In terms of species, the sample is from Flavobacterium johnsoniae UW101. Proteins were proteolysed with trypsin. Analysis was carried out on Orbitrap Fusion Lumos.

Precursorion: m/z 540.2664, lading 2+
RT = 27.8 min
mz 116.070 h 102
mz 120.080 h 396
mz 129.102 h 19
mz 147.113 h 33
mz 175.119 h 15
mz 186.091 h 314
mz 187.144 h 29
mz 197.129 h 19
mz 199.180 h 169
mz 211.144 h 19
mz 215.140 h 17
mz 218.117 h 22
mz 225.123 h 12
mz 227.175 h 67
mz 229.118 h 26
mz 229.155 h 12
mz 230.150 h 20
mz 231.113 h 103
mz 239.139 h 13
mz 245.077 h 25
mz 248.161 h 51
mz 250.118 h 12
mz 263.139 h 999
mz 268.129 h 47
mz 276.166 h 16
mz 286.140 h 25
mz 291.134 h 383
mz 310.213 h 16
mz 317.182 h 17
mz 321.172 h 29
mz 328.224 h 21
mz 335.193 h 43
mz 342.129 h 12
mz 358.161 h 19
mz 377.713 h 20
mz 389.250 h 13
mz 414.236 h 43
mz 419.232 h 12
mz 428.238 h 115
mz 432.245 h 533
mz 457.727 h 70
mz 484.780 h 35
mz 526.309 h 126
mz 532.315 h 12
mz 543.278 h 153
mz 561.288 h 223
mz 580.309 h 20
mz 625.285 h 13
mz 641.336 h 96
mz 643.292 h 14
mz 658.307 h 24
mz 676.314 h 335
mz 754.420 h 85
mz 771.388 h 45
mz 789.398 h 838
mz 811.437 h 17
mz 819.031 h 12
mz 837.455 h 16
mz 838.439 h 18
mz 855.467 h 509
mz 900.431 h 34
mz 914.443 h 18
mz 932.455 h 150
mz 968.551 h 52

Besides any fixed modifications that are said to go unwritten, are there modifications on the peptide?
Yes, list methylation on E2.

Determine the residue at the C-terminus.
Lysine (K)

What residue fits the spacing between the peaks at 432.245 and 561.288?
The distance between the peaks is 129.043, which fits the residue mass of glutamate (E), 129.043.

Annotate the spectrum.
120.080 imm(F); 129.102 y1-H2O; 147.113 y1; 229.118 internal-LD; 230.150 y2-H2O; 245.077 internal-DE; 248.161 y2; 263.139 a2; 268.129 internal-PST-H2O; 286.140 internal-PST; 291.134 b2; 317.182 y3-H2O; 335.193 y3; 342.129 internal-DEP; 358.161 internal-LDE; 414.236 y4-H2O; 432.245 y4; 457.727 y8-H2O 2+; 543.278 y5-H2O; 561.288 y5; 658.307 y6-H2O; 676.314 y6; 771.388 y7-H2O; 789.398 y7; 914.443 y8-H2O; 932.455 y8

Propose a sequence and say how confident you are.
FE[Methyl]LDEPSTK
Probability correct: 90%
Lower-ranked matches: none close

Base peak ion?
mz=263.139; ion=a2; description=the first 2 residues (FE), charge 1+, minus CO

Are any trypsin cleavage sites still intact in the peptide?
The peptide contains none.

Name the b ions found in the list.
b2.

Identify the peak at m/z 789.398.
The annotation at m/z 789.398 is y7, which stands for the last 7 residues (LDEPSTK), charge 1+.